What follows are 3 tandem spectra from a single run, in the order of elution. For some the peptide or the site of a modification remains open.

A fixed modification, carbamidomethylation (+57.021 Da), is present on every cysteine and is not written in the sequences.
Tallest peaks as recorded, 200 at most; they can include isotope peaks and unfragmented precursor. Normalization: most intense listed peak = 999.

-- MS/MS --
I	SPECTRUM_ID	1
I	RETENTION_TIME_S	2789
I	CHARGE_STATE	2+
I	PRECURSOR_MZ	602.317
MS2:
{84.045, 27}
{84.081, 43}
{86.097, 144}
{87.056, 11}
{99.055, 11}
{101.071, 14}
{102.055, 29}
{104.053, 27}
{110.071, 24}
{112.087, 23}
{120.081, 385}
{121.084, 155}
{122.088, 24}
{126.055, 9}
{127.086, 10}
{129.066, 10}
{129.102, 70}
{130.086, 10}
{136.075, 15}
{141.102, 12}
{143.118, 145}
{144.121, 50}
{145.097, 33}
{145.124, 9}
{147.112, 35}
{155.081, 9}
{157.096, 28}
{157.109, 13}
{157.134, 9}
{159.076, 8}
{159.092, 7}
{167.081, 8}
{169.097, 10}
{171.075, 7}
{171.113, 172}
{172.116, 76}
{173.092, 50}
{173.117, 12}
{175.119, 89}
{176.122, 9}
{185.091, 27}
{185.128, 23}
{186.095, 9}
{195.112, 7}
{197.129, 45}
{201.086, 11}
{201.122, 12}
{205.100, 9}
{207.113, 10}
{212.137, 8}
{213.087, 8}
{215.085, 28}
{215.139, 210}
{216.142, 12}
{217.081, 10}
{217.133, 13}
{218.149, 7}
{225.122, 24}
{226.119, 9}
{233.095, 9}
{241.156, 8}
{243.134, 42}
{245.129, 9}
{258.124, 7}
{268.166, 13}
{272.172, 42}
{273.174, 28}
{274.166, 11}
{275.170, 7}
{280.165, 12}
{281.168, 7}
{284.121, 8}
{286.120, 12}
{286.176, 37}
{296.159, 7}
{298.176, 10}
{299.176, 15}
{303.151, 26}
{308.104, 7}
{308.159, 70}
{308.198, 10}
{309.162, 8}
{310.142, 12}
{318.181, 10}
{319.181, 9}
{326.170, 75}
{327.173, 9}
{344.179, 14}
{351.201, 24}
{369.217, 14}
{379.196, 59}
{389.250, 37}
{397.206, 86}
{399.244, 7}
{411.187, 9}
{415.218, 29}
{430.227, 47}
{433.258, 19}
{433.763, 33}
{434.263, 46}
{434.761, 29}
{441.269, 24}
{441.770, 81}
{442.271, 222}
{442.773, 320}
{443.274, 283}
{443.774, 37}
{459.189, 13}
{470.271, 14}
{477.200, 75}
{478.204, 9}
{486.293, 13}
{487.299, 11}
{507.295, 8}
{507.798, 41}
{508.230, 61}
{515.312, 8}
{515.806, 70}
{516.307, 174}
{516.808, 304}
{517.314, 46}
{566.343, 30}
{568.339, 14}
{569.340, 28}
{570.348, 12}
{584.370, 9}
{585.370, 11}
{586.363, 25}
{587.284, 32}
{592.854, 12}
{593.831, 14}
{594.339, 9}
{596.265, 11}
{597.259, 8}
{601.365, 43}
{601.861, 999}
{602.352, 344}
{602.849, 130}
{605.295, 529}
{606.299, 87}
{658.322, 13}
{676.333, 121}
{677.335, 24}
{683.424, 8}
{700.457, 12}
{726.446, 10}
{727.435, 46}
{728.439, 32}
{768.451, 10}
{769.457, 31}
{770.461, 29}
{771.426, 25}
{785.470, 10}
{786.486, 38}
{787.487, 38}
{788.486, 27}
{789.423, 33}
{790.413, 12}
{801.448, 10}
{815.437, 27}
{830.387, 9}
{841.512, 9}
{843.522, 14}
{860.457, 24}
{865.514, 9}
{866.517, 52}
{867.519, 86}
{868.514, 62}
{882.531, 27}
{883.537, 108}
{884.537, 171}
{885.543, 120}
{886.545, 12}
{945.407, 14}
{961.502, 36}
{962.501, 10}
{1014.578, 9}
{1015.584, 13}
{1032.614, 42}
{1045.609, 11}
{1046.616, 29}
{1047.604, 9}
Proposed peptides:
  EITALAPPTM[Dioxidation]K | high
Molecular formula: C52H90N12O18S
Theoretical neutral mass: 1202.6217 Da
Intensity explained: 22%
Measured neutral mass: 1202.619 Da
Order taken from the database: E1-I2
Marked peaks: 84.045 [imm E-H2O] | 84.081 [imm K-NH3] | 86.097 [imm L/I] | 102.055 [a1+] | 104.053 [imm M] | 129.102 [y1-H2O+] | 130.086 [y1-NH3+] | 147.112 [y1+] | 215.139 [a2+] | 216.142 [a2+ isotope] | 225.122 [b2-H2O+] | 243.134 [b2+] | 268.166 [int(ITA-H2O)] | 286.176 [int(ITA)] | 296.159 [int(PPT)] | 303.151 [y5++] | 310.142 [y2+] | 326.170 [b3-H2O+] | 327.173 [b3-H2O+ isotope] | 344.179 [b3+] | 397.206 [b4-H2O+] | 411.187 [y3+] | 415.218 [b4+] | 459.189 [int(PPTM[Dioxidation])] | 587.284 [y5-H2O+] | 605.295 [y5+] | 606.299 [y5+ isotope] | 658.322 [y6-H2O+] | 676.333 [y6+] | 677.335 [y6+ isotope] | 789.423 [y7+] | 860.457 [y8+] | 961.502 [y9+] | 962.501 [y9+ isotope]

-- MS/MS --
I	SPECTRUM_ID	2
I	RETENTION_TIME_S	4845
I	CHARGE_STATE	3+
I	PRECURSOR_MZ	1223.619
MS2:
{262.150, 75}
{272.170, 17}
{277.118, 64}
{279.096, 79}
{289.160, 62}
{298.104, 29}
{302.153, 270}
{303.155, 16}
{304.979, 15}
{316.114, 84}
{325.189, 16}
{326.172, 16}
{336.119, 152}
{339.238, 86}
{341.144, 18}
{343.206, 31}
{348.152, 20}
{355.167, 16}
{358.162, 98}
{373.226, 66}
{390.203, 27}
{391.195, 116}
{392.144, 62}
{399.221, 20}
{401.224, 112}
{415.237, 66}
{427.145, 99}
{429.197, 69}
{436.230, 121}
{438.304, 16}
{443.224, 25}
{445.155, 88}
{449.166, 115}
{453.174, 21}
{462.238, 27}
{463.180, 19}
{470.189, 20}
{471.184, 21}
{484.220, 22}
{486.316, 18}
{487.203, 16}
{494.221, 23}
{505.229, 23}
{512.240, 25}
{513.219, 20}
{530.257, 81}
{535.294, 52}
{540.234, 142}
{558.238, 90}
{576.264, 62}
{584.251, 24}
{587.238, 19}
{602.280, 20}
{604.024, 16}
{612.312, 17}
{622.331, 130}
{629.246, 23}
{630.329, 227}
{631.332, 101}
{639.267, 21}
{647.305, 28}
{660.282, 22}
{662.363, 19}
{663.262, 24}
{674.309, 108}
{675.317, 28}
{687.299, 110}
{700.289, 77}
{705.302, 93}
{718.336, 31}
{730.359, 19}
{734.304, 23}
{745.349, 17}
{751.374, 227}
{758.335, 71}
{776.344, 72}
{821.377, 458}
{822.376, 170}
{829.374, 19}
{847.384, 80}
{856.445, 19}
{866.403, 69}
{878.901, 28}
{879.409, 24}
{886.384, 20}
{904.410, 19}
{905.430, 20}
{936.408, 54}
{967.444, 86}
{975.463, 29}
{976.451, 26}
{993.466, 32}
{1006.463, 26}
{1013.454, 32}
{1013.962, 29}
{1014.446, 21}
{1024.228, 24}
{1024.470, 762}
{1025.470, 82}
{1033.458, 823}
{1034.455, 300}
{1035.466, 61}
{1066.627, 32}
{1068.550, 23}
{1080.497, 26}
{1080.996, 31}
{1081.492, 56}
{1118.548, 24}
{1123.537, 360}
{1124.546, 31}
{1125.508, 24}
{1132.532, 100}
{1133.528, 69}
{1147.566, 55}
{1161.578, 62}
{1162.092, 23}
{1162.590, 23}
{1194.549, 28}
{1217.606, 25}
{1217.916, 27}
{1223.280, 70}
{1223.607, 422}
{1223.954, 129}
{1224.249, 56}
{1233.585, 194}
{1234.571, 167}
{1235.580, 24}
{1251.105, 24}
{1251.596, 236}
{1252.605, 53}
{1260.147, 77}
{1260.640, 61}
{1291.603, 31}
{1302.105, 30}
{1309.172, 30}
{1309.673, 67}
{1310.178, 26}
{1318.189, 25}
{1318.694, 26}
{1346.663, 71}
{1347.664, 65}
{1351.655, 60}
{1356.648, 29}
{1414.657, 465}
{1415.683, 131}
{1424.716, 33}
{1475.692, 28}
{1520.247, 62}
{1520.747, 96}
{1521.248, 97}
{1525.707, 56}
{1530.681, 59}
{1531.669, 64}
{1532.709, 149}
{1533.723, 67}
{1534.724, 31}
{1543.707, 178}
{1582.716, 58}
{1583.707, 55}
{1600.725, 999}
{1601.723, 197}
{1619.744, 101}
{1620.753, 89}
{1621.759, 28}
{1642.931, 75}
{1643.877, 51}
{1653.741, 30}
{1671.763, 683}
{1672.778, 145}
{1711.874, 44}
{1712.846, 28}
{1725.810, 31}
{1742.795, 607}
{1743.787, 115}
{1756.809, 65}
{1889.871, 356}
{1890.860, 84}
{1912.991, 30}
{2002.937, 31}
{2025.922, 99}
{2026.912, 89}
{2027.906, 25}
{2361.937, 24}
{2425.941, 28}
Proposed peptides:
  VMAVLDPLKVTITNFPGDHSGELTVPDFPADESR with an M+1 precursor | very high
Molecular formula: C163H255N41O53S
Theoretical neutral mass: 3666.8240 Da
Intensity explained: 36%
Measured neutral mass: 3667.835 Da (M+1 peak)
Order taken from the database: V1-A3, L5-D6, P7-V10, T13-F15, P16-D18, P29-D31, S33-R34
Marked peaks: 262.150 [y2+] | 298.104 [int(ADE-H2O)] | 302.153 [b3+] | 303.155 [b3+ isotope] | 316.114 [int(ADE)] | 326.172 [int(LDP)] | 339.238 [int(PLK)] | 373.226 [a4+] | 391.195 [y3+] | 399.221 [int(AVLD)] | 401.224 [b4+] | 415.237 [int(MAVL)] | 438.304 [int(PLKV)] | 674.309 [y6+] | 675.317 [y6+ isotope] | 821.377 [y7+] | 822.376 [y7+ isotope] | 878.901 [y16++] | 879.409 [y16++ isotope] | 936.408 [y8+] | 1013.454 [y19++] | 1013.962 [y19++ isotope] | 1033.458 [y9+] | 1034.455 [y9+ isotope] | 1035.466 [y9+ 2nd isotope] | 1066.627 [b10+] | 1068.550 [b20++] | 1132.532 [y10+] | 1133.528 [y10+ isotope] | 1161.578 [b22++] | 1194.549 [y22++] | 1217.606 [precursor-NH3+++] | 1223.280 [precursor+++] | 1223.607 [precursor+++ isotope] | 1233.585 [y11+] | 1251.105 [y23++] | 1251.596 [y23++ isotope] | 1260.147 [b24-NH3++] | 1260.640 [b24-NH3++ isotope] | 1309.172 [b25-H2O++] | 1309.673 [b25-NH3++] | 1310.178 [b25-NH3++ isotope] | 1318.189 [b25++] | 1318.694 [b25++ isotope] | 1346.663 [y12+] | 1347.664 [y12+ isotope] | 1475.692 [y13+] | 1520.247 [y28++] | 1520.747 [y28++ isotope] | 1521.248 [y28++ 2nd isotope] | 1532.709 [y14+] | 1533.723 [y14+ isotope] | 1534.724 [y14+ 2nd isotope] | 1619.744 [y15+] | 1620.753 [y15+ isotope] | 1621.759 [y15+ 2nd isotope] | 1642.931 [b15+] | 1756.809 [y16+] | 2025.922 [y19+] | 2026.912 [y19+ isotope] | 2027.906 [y19+ 2nd isotope]

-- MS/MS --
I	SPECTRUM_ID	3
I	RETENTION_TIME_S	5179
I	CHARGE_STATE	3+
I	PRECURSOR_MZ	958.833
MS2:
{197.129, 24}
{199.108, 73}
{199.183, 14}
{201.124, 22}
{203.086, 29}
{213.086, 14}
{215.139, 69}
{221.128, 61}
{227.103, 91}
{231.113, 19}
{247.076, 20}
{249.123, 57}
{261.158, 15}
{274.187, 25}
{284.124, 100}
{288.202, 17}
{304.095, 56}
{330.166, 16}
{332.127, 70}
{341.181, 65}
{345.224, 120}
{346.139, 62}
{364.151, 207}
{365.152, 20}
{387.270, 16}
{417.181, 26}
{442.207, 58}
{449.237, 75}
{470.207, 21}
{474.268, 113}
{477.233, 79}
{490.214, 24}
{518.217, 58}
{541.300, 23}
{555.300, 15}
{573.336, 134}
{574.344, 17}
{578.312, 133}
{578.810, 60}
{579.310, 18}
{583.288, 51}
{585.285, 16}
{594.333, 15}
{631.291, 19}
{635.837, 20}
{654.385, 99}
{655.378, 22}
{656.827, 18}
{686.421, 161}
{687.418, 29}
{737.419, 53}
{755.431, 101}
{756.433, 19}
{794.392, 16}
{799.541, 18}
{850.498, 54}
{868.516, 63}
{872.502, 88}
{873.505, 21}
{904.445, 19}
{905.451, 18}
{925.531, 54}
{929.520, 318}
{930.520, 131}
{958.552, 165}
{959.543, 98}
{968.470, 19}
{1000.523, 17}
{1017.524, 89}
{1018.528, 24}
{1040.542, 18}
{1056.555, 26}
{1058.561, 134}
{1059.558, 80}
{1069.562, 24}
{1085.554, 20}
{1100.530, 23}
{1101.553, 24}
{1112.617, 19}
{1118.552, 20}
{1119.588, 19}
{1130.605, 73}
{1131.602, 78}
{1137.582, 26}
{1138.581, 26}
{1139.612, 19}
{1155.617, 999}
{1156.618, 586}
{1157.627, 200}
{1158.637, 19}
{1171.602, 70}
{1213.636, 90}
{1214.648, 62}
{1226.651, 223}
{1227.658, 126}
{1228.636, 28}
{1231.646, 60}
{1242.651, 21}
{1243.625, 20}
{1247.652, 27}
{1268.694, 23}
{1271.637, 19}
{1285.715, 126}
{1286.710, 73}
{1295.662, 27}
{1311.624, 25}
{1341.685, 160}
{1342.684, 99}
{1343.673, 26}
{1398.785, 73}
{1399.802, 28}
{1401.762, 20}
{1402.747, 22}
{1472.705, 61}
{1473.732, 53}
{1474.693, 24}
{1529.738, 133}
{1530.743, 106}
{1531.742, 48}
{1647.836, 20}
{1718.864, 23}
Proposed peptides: unidentified
Measured neutral mass: 2873.477 Da

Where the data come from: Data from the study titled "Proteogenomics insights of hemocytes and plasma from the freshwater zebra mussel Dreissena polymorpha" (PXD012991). Organism(s): Dreissena polymorpha. The protein sample was treated with trypsin for digestion. These spectra were measured on Q Exactive.